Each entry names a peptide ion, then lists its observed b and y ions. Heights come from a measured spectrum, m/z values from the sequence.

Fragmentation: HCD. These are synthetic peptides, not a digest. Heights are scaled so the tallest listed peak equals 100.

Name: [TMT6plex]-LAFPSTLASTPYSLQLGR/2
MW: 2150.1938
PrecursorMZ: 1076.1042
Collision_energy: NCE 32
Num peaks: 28
175.1190 5 y1
232.1404 3 y2
343.2543 39 b1
345.2245 3 y3
414.2914 72 b2
473.2831 5 y4
561.3598 100 b3
586.3671 2 y5
658.4125 2 b4
673.3992 3 y6
745.4446 4 b5
795.9279 2 y15^2+
846.4922 10 b6
869.4622 3 y16^2+
933.5153 20 y8
959.5764 10 b7
1030.6134 8 b8
1034.5629 5 y9
1117.6455 5 b9
1121.5950 9 y10
1192.6321 12 y11
1218.6931 9 b10
1305.7162 5 y12
1406.7638 3 y13
1493.7958 2 y14
1590.8486 35 y15
1737.9170 6 y16
1808.9541 5 y17

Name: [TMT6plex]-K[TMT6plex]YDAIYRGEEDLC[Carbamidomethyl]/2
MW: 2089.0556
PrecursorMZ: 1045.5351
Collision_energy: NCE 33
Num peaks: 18
179.0485 4 y1
587.4281 9 b1
606.8551 2 b6^2+
684.9056 8 b7^2+
713.4164 1 b8^2+
750.4915 2 b2
777.9377 7 b9^2+
842.4590 11 b10^2+
865.5184 35 b3
878.3672 2 y7
899.9724 100 b11^2+
936.5555 3 b4
956.5145 10 b12^2+
1041.4305 3 y8
1049.6395 4 b5
1225.5518 25 y10
1340.5787 2 y11
1503.6421 2 y12

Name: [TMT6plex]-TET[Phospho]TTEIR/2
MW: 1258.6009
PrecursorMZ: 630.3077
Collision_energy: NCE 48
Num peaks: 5
175.1190 100 y1
288.2030 69 y2
331.2179 19 b1
460.2605 14 b2
619.3409 6 y5

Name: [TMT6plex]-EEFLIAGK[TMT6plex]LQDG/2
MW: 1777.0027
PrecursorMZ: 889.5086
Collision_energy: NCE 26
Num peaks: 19
359.2128 6 b1
432.2089 1 y4
488.2554 9 b2
635.3238 6 b3
673.9078 12 b8^2+
730.4499 17 b9^2+
748.4079 14 b4
789.4668 2 y5
794.4792 20 b10^2+
846.4882 14 y6
851.9926 100 b11^2+
861.4919 21 b5
917.5254 21 y7
932.5291 15 b6
989.5505 2 b7
1030.6094 11 y8
1143.6935 5 y9
1290.7620 7 y10
1419.8044 4 y11

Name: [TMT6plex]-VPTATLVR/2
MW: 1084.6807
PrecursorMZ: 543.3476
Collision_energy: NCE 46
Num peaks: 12
175.1190 100 y1
274.1874 10 y2
329.2386 76 b1
387.2714 6 y3
488.3191 4 y4
527.3391 17 b3
559.3562 7 y5
598.3762 29 b4
660.4039 9 y6
699.4238 31 b5
757.4567 60 y7
812.5079 7 b6

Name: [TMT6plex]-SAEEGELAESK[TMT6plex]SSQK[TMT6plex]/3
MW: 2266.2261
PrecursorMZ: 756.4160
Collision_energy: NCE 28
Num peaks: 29
317.2022 26 b1
376.2757 29 y1
388.2393 19 b2
504.3343 12 y2
517.2819 32 b3
518.3318 10 y5^2+
561.8478 100 y6^2+
591.3663 19 y3
626.3691 27 y7^2+
646.3245 30 b4
661.8876 30 y8^2+
678.3984 33 y4
703.3460 10 b5
718.4297 54 y9^2+
782.9510 8 y10^2+
795.4248 46 b11^2+
811.4617 60 y11^2+
832.3886 31 b6
838.9408 23 b12^2+
875.9830 31 y12^2+
882.4568 8 b13^2+
940.5043 14 y13^2+
945.4727 10 b7
946.4861 27 b14^2+
976.0228 19 y14^2+
1016.5098 7 b8
1035.6562 4 y5
1122.6884 5 y6
1145.5524 15 b9

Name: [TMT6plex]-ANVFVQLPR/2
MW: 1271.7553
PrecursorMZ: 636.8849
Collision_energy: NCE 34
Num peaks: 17
175.1190 55 y1
272.1717 82 y2
301.2073 92 b1
380.2292 2 y6^2+
385.2558 24 y3
415.2502 63 b2
513.3143 24 y4
514.3187 82 b3
612.3828 24 y5
661.3871 100 b4
759.4512 47 y6
760.4555 78 b5
858.5196 18 y7
888.5141 86 b6
972.5625 47 y8
1001.5981 53 b7
1098.6509 8 b8

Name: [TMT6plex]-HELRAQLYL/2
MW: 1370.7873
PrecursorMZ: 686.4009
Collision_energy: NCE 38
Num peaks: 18
132.1019 7 y1
295.1652 57 y2
367.2291 65 b1
383.2321 59 b4^2+
418.7506 94 b5^2+
482.7799 100 b6^2+
496.2717 83 b2
539.3220 87 b7^2+
607.3450 38 y5
609.3558 33 b3
620.8536 85 b8^2+
763.4461 27 y6
765.4569 7 b4
836.4940 13 b5
876.5302 83 y7
964.5526 11 b6
1005.5728 61 y8
1077.6366 10 b7

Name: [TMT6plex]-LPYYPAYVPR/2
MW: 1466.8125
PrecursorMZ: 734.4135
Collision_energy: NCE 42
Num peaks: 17
175.1190 30 y1
272.1717 64 y2
343.2543 100 b1
351.7003 3 y6^2+
371.2401 10 y3
440.3070 6 b2
534.3035 6 y4
603.3704 18 b3
605.3406 4 y5
702.3933 24 y6
766.4337 23 b4
863.4865 1 b5
865.4567 8 y7
934.5236 10 b6
1028.5200 5 y8
1097.5869 2 b7
1125.5728 41 y9

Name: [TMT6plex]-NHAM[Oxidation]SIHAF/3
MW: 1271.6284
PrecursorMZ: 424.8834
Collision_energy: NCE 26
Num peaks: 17
166.0863 100 y1
237.1234 55 y2
241.1397 55 b2^2+
276.6582 39 b3^2+
344.2131 24 b1
350.1759 25 b4^2+
374.1823 18 y3
393.6919 46 b5^2+
450.2340 27 b6^2+
481.2720 42 b2
487.2664 15 y4
518.7634 80 b7^2+
552.3091 14 b3
574.2984 11 y5
721.3338 18 y6
792.3709 11 y7
899.4606 45 b6

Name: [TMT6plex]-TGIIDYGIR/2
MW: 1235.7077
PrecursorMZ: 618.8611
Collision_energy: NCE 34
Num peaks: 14
175.1190 22 y1
331.2179 7 b1
345.2245 2 y3
388.2393 4 b2
501.3234 11 b3
508.2878 100 y4
614.4075 6 b4
623.3148 2 y5
729.4344 54 b5
736.3988 2 y6
892.4977 2 b6
906.5043 4 y8
949.5192 9 b7
1062.6033 3 b8

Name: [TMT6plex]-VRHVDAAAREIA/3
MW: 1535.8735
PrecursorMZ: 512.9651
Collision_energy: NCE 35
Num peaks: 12
311.7030 10 b3^2+
329.2386 12 b1
418.7506 100 b5^2+
454.2692 37 b6^2+
489.7878 17 b7^2+
525.3063 12 b8^2+
526.7778 18 y10^2+
559.3198 14 y5
630.3569 14 y6
701.3940 69 y7
816.4210 37 y8
915.4894 12 y9

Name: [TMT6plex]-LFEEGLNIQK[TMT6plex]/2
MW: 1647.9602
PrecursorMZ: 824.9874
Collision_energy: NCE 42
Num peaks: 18
343.2543 100 b1
376.2757 63 y1
490.3227 38 b2
504.3343 41 y2
617.4184 15 y3
619.3653 36 b3
731.4613 14 y4
748.4079 22 b4
805.4293 34 b5
844.5453 3 y5
901.5668 6 y6
918.5134 14 b6
1030.6094 3 y7
1032.5563 24 b7
1145.6404 4 b8
1159.6520 2 y8
1273.6990 2 b9
1306.7205 2 y9

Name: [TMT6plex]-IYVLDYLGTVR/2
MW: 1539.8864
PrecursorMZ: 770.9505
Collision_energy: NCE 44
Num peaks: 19
175.1190 64 y1
274.1874 11 y2
343.2543 72 b1
375.2350 4 y3
432.2565 11 y4
506.3176 54 b2
545.3406 7 y5
605.3860 39 b3
708.4039 100 y6
718.4701 12 b4
823.4308 9 y7
833.4970 72 b5
936.5149 10 y8
996.5604 16 b6
1035.5834 10 y9
1109.6444 2 b7
1166.6659 2 b8
1198.6466 20 y10
1366.7820 2 b10